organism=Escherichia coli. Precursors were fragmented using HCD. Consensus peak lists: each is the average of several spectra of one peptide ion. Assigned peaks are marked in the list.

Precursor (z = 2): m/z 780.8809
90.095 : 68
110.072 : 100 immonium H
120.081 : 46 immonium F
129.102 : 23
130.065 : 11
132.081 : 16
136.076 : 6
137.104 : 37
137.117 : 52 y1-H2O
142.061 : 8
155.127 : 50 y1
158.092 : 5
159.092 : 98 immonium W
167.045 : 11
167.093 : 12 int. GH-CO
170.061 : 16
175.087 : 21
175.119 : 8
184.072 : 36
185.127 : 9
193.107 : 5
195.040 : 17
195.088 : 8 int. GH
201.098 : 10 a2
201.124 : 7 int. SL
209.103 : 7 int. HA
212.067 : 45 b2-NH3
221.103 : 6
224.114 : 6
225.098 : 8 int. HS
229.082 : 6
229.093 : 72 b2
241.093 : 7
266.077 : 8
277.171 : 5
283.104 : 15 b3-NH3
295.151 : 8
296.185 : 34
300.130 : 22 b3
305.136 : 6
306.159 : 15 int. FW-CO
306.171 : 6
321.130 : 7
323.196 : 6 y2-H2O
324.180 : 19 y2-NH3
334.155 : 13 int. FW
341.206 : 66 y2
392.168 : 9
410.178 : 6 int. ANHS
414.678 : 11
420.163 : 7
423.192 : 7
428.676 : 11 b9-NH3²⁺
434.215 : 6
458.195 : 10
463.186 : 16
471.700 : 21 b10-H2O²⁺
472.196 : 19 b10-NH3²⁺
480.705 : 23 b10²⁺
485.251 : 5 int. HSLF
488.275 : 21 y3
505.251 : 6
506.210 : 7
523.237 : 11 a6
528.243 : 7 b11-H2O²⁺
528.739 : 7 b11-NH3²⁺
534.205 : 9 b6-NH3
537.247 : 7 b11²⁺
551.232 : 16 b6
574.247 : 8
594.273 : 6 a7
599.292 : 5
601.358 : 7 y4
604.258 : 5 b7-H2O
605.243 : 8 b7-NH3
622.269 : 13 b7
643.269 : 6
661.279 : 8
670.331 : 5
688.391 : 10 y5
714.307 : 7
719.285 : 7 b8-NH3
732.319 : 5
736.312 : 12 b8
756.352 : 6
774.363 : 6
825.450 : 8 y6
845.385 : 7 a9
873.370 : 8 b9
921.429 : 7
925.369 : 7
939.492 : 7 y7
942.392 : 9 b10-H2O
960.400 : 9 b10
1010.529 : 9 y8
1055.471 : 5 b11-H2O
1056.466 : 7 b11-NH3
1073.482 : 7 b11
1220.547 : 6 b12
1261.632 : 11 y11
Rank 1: NNAGGHANHSLFWK[Label:13C(6)15N(2)]
Conf.: 99%
Next best: -
PTMs: a heavy SILAC label on K14
Calculated monoisotopic mass: 1559.7473 Da
Protein: Superoxide dismutase [Mn] (sodA, P00448)
Species: Escherichia coli
Stretches of unproven order: G4-H6